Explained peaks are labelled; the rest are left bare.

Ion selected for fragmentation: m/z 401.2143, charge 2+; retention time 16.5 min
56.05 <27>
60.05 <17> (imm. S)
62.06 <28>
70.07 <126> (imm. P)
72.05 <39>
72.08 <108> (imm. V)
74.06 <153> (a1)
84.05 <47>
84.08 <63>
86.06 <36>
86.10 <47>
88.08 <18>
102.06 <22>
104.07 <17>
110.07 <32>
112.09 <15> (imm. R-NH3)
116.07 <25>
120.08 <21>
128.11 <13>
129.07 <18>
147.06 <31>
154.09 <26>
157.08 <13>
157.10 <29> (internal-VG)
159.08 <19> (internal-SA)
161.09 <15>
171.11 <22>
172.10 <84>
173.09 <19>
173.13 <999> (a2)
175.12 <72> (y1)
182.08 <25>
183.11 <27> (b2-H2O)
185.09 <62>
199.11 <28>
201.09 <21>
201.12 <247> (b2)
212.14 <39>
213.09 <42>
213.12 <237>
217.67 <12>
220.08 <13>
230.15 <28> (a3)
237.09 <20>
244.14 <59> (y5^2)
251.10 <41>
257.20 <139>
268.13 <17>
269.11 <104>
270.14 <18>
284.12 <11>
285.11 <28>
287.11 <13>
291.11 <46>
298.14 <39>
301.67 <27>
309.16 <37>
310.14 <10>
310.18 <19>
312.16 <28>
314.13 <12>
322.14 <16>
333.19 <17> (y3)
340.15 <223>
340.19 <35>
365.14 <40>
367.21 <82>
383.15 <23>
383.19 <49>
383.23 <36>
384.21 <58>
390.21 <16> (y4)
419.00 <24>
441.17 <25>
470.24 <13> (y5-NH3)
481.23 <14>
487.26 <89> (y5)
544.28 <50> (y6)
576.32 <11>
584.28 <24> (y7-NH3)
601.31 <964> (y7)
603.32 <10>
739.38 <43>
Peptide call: TVGGPGSAR
Assignment confidence: confident
Modified residues: none
Chemical formula: C32H56N12O12
Calculated mass: 800.4141 Da
Error: -0.0 ppm
Bond coverage: 6 of 8
From protein: Protein capicua homolog (CIC, Q96RK0)
Taxon: Homo sapiens
Measured neutral mass: 800.414 Da
Residues the ladder does not order: T1-V2, S7-A8

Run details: This one is from Homo sapiens. Proteolytic digestion was not part of the sample preparation. The instrument was orbitrap.